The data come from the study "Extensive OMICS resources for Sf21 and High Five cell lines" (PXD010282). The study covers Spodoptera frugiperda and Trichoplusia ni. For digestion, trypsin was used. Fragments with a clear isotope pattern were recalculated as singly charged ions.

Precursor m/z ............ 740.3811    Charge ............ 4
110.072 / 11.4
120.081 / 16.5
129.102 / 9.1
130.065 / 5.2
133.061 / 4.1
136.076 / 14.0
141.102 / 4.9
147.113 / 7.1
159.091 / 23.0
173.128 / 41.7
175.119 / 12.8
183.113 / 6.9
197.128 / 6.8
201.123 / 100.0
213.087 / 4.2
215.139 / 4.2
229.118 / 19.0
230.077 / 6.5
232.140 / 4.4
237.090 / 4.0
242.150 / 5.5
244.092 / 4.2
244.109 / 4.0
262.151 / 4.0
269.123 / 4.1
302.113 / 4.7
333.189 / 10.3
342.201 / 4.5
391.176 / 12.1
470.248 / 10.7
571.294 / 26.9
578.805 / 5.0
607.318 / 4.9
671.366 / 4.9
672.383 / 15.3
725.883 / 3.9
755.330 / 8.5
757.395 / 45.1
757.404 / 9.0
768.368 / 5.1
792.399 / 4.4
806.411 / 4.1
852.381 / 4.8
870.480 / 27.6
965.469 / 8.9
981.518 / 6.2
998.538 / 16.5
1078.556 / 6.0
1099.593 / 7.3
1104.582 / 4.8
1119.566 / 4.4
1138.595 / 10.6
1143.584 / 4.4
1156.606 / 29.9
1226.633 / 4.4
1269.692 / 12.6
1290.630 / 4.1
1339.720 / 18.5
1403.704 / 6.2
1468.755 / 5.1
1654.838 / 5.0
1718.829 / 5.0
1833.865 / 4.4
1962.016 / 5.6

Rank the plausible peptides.
* DLNDQNALLHDQIQALGTQLSVTHASR, 99%

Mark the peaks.
175.12 = y1; 262.15 = y2; 333.19 = y3; 470.25 = y4; 571.29 = y5; 757.40 = y7; 870.48 = y8; 998.54 = y9; 1099.59 = y10; 1156.61 = y11; 578.81 = y11^2+; 1269.69 = y12; 1962.02 = y18; 981.52 = y18^2+; 229.12 = b2; 1138.60 = y11-H2O; 201.12 = a2; 230.08 = internal-ND; 242.15 = internal-QI; 244.09 = internal-DQ; 110.07 = immonium H

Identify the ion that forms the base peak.
m/z 201.123: a2, the first 2 residues (DL), charge 1+, minus CO.

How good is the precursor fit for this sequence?
The m/z should be 740.3812 in theory, so the error is -0.1 ppm.